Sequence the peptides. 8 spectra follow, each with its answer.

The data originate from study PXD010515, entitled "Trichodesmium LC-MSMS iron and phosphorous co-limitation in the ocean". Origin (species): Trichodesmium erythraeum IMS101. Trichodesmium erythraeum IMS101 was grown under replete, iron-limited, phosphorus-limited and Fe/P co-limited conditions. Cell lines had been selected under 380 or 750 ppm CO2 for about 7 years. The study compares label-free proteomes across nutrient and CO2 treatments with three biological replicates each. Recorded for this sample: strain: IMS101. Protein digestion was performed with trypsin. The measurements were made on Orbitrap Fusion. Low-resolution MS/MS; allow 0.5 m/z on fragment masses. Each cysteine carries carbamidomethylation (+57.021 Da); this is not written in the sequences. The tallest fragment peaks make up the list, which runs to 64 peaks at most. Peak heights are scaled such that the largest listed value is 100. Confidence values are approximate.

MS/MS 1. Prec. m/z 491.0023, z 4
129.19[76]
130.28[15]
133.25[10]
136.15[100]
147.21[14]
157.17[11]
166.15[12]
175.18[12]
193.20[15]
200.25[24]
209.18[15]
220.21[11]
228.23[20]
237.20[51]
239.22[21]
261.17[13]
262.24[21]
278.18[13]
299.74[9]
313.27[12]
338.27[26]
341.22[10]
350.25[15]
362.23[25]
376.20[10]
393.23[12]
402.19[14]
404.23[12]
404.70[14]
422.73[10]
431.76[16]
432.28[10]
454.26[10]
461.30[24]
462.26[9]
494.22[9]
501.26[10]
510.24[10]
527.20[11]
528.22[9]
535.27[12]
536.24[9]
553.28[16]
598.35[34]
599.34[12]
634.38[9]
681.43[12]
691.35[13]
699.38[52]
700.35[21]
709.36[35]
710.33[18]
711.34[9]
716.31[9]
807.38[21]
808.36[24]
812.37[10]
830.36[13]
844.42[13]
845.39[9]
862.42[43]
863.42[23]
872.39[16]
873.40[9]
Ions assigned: y1 at 147.21 | y2 at 261.17 | y3 at 362.23 | y4 at 461.30 | y5 at 598.35 | y6 at 699.38 | y7 at 862.42 | b2 at 157.17 | b4 at 393.23 | b8 at 709.36 | b9 at 872.39 | b7-H2O at 634.38 | b8-H2O at 691.35 | a2 or y1-H2O at 129.19 | b5 or b10²⁺ at 494.22 | imm. Y at 136.15 | y4 13C at 462.26 | y5 13C at 599.34 | y6 13C at 700.35 | b8 13C at 710.33 | y7 13C at 863.42 | b9 13C at 873.40
Rank 1: GVVHTTGGYNLYTHVTNK [very high]
Modified residues: none
Calculated mass: 1959.9803 Da
Mass error: -0.1 ppm
Precursor neutral mass: 1959.980 Da

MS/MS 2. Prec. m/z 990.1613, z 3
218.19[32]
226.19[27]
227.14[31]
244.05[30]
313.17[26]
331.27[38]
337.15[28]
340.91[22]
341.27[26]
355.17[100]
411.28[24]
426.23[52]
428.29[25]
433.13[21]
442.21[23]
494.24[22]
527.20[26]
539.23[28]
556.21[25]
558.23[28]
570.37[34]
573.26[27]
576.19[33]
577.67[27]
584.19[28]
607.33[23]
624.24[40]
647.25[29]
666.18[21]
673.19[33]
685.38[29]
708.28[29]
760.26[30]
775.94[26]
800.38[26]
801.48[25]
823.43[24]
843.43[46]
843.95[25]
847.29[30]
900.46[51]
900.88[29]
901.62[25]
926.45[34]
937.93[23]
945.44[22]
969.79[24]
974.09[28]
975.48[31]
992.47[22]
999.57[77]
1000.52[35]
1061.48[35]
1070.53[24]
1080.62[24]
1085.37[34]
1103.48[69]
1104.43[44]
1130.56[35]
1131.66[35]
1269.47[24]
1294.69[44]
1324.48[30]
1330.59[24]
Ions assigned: y2 at 218.19 | y3 at 331.27 | y5 at 558.23 | y6 at 673.19 | y6²⁺ at 337.15 | y8 at 843.43 | y9 at 900.46 | y10 at 999.57 | y11 at 1130.56 | b6 at 647.25 | b7 at 760.26 | b10 at 1103.48 | y3-H2O at 313.17 | y10 13C at 1000.52 | b10 13C at 1104.43
Rank 1: M(ox)ILSGELDDLPEQAFYMVGGIDQVIAK [high]
Modified residues: oxidation on M1
Calculated mass: 2967.4609 Da
Mass error: +0.4 ppm
Precursor neutral mass: 2967.462 Da

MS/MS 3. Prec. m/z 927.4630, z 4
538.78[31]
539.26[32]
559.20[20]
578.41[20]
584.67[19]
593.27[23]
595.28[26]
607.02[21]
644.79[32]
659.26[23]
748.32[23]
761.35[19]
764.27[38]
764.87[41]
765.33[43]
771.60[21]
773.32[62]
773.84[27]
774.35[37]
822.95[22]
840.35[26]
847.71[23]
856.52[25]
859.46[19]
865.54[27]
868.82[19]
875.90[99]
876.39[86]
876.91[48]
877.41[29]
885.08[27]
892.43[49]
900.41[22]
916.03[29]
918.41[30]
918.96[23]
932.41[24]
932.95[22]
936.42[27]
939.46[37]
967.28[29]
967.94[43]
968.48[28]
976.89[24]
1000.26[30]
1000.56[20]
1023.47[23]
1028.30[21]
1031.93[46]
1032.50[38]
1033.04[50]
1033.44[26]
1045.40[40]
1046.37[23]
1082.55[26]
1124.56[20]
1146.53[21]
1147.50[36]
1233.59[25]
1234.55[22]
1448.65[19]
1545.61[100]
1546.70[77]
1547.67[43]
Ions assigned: y9 at 1045.40 | y10 at 1146.53 | y11 at 1233.59 | y14 at 1448.65 | y15 at 1545.61 | y15²⁺ at 773.32 | y16²⁺ at 822.95 | y22²⁺ at 1124.56 | b8 at 840.35 | b9 at 939.46 | b10²⁺ at 538.78 | b11²⁺ at 595.28 | b12²⁺ at 644.79 | b17²⁺ at 875.90 | b18²⁺ at 932.41 | b19²⁺ at 967.94 | b20²⁺ at 1031.93 | b31³⁺ or y9-NH3 at 1028.30 | y9 13C at 1046.37 | y11 13C at 1234.55
Rank 1: GRPTVEAEVHLVNGSM(ox)GLAQVPSGASTGSFEAHELR [very high]
Modified residues: oxidation on M16
Calculated mass: 3705.8169 Da
Mass error: +1.6 ppm
Precursor neutral mass: 3705.823 Da

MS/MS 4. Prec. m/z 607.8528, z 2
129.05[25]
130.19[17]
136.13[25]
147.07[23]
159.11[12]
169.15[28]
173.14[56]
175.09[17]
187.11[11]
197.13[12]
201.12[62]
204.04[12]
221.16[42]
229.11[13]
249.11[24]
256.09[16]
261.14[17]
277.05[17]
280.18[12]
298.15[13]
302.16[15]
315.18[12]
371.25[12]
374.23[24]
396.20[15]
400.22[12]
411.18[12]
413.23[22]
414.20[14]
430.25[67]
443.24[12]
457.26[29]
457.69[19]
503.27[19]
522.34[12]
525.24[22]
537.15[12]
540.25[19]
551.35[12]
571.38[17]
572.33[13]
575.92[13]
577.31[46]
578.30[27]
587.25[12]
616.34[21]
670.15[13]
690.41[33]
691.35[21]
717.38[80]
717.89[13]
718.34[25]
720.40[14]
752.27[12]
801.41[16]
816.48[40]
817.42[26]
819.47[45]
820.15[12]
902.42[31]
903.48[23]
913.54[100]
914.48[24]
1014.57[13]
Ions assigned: y1 at 147.07 | y2 at 204.04 | y3 at 261.14 | y4 at 374.23 | y5 at 503.27 | y6 at 616.34 | y7 at 717.38 | y8 at 816.48 | y9 at 913.54 | y9²⁺ at 457.26 | y10 at 1014.57 | b2 at 201.12 | b3 at 302.16 | y1-H2O at 129.05 | y2-NH3 at 187.11 | a2 at 173.14 | a4 at 371.25 | a6 at 571.38 | y8 13C at 817.42 | y9 13C at 914.48
Rank 1: SLTPVTLELGGK [very high]
Modified residues: none
Calculated mass: 1213.6918 Da
Mass error: -0.6 ppm
Precursor neutral mass: 1213.691 Da

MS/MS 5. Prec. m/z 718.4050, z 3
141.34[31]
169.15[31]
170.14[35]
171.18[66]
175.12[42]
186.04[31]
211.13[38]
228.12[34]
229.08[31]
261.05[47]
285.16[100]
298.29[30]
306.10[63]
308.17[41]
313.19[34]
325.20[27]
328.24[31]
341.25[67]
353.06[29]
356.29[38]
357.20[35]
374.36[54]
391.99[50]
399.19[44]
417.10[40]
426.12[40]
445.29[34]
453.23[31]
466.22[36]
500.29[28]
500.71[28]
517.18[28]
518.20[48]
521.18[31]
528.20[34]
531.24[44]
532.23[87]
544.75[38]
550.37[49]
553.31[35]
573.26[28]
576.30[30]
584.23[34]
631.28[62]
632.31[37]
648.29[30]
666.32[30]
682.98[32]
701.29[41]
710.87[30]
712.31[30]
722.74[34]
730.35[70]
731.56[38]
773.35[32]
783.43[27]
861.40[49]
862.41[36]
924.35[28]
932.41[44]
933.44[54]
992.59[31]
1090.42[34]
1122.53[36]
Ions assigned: y3 at 261.05 | y5 at 445.29 | y7 at 631.28 | y8 at 730.35 | y9 at 861.40 | y10 at 932.41 | b3 at 285.16 | y2-H2O at 186.04
Rank 1: GLNVVQVPTSLLAMVDAAIGGK [high]
Modified residues: none
Calculated mass: 2152.1926 Da
Mass error: +0.3 ppm
Precursor neutral mass: 2152.193 Da

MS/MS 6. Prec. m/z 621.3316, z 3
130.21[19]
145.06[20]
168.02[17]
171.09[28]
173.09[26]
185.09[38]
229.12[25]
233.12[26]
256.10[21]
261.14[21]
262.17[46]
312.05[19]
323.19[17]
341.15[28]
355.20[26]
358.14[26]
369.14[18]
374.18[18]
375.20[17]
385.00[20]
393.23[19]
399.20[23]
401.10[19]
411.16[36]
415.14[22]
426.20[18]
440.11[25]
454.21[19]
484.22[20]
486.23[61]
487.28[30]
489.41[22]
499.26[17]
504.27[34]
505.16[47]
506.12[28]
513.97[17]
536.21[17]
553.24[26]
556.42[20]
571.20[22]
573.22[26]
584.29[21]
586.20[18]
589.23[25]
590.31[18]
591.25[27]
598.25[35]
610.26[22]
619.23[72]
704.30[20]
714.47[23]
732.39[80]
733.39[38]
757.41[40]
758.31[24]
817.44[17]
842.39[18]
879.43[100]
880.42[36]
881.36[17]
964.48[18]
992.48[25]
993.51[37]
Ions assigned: y2 at 262.17 | y3 at 375.20 | y4 at 504.27 | y5 at 619.23 | y6 at 732.39 | y7 at 879.43 | y8 at 992.48 | y9²⁺ at 553.24 | b2 at 173.09 | b8 at 757.41 | y4-H2O at 486.23 | b5-H2O at 484.22 | a2 at 145.06 | b6 or y10²⁺ at 589.23 | y6 13C at 733.39 | b8 13C at 758.31 | y7 13C at 880.42
Rank 1: TAESISPAILFIDELDK [very high]
Modified residues: none
Calculated mass: 1860.9721 Da
Mass error: +0.5 ppm
Precursor neutral mass: 1860.973 Da

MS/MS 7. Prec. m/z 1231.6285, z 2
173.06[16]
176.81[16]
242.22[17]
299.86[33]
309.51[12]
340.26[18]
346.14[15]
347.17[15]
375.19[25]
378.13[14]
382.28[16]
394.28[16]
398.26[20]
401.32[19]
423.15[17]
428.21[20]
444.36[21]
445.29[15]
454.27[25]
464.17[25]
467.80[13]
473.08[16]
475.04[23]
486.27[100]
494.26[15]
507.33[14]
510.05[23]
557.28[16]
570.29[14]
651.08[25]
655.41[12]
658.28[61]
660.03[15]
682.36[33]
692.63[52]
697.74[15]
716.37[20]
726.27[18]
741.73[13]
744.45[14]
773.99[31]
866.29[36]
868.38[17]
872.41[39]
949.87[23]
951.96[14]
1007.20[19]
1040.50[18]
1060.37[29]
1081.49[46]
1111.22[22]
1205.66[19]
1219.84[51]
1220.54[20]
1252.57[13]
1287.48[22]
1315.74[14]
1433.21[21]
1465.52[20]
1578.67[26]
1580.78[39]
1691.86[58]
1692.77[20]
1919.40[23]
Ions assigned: y4 at 486.27 | y8 at 872.41 | y11 at 1219.84 | y14 at 1578.67 | y15 at 1691.86 | b7 at 658.28 | b5-H2O at 454.27 | b9-H2O at 866.29 | y15 13C at 1692.77
Rank 1: ALATDADILLMDEAFSALDPLTR [high]
Modified residues: none
Calculated mass: 2461.2410 Da
Mass error: +0.6 ppm
Precursor neutral mass: 2461.242 Da

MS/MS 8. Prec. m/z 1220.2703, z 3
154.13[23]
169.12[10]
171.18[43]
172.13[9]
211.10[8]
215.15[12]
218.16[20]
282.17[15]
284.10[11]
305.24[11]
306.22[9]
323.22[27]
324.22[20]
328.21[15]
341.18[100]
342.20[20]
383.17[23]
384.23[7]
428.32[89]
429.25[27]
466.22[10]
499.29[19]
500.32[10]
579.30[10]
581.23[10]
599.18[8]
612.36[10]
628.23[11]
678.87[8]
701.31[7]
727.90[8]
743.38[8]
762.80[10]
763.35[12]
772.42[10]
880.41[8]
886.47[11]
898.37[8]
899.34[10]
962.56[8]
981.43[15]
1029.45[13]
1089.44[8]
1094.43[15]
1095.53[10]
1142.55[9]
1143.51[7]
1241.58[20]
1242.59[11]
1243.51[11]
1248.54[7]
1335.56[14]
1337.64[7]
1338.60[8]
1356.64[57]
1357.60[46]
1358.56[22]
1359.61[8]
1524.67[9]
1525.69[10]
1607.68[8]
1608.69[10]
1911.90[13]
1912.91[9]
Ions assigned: y2 at 218.16 | y4 at 428.32 | y5 at 499.29 | y6 at 612.36 | y7 at 772.42 | y8 at 886.47 | y11 at 1248.54 | y12 at 1335.56 | y15 at 1607.68 | b2 at 215.15 | b3 at 328.21 | b9 at 981.43 | b11 at 1241.58 | b12 at 1356.64 | b12²⁺ at 678.87 | b14²⁺ at 763.35 | b12-H2O at 1338.60 | a7 at 701.31 | b10 or y21-H2O²⁺ at 1094.43 | b14 or b28²⁺ at 1524.67 | y4 13C at 429.25 | b11 13C at 1242.59 | b12 13C at 1357.60 | y15 13C at 1608.69
Rank 1: TLLMGVNHDLFDPAVDTIVSNASCTTNCLAPIAK [high]
Modified residues: only the fixed ones
Calculated mass: 3657.7841 Da
Mass error: +1.4 ppm
Precursor neutral mass: 3657.789 Da